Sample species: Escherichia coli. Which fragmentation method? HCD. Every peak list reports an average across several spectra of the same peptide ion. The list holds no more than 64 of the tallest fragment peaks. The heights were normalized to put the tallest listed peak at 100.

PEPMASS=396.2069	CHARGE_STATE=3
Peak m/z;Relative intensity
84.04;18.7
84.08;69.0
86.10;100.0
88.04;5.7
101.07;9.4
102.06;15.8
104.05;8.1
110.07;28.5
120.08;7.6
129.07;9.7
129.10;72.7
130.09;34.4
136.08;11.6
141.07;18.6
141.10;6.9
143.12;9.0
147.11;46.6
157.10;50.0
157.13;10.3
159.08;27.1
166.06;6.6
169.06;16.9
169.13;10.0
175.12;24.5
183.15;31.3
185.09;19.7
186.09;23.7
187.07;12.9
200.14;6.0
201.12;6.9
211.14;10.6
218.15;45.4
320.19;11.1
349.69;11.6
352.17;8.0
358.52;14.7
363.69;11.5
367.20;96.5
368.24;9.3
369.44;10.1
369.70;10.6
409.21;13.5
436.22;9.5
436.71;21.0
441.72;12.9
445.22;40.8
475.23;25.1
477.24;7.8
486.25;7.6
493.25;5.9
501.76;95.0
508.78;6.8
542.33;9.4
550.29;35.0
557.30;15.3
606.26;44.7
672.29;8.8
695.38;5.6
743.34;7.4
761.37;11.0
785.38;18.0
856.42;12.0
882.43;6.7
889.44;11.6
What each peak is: 147.11 [y1 +K], 218.15 [y2 +A], 761.37 [y6], 889.44 [y7 +Q], 445.22 [y7^2], 501.76 [y8^2 +L], 550.29 [y9^2 +P], 367.20 [y9^3], 185.09 [b2 +SP], 129.10 [y1-18], 130.09 [y1-17], 200.14 [y2-18], 201.12 [y2-17], 436.22 [y7-18^2], 436.71 [y7-17^2], 493.25 [y8-17^2], 409.21 [b4-17], 157.10 [a2], 84.04 [E-18 immonium], 84.08 [K-17 immonium], 86.10 [L/I immonium], 101.07 [Q immonium], 102.06 [E immonium]
Match: SPLQEREEAK
Reliability: high, 99%
PTMs: none
Elemental formula: C49H83N15O19
Calculated mass: 1185.5990 Da
Bonds covered: 6 of 9
Species: Escherichia coli